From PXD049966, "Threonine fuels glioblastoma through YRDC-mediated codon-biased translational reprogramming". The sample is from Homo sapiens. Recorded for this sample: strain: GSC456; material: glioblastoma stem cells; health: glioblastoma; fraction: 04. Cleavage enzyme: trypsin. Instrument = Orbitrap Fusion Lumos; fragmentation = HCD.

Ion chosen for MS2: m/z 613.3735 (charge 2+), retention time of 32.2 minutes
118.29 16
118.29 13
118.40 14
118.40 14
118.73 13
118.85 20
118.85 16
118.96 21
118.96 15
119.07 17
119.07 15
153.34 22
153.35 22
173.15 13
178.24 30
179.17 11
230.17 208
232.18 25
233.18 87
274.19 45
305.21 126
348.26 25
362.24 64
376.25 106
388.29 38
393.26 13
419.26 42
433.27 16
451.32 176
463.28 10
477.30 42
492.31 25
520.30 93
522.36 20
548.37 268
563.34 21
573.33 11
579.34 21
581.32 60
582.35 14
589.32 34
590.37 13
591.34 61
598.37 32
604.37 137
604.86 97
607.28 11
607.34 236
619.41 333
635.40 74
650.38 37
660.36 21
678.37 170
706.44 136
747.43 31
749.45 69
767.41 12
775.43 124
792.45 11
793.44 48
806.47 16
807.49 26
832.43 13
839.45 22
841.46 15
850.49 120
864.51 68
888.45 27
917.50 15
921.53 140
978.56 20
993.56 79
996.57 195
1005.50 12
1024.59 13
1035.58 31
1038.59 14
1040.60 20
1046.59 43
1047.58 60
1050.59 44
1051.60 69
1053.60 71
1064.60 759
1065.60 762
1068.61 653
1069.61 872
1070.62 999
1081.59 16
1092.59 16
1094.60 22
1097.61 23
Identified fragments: 451.32 y1 +K[TMTpro], 522.36 y2 +A, 619.41 y3 +P, 706.44 y4 +S, 807.49 y5 +T, 864.51 y6 +G, 362.24 b1 +[TMTpro]-G, 419.26 b2 +G, 520.30 b3 +T, 607.34 b4 +S, 775.43 b6 +PA, 589.32 b4-H2O, 492.31 a3, 579.34 a4, 747.43 a6, 604.37 prec-H2O^2, 604.86 prec-NH3^2, 305.21 whole tag
Possible identities:
1. [TMTpro]-GGTSPAK[TMTpro], firm
PTMs: a TMTpro tag on the N-terminus and a TMTpro tag on K7
Chemical formula: C41[13C]14H94N10[15N]4O16
Calculated monoisotopic mass: 1224.7323 Da
Error: +0.1 ppm
Backbone bonds with an ion: 6 of 6
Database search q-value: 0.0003
Precursor neutral mass: 1224.732 Da
Stretches of unproven order: none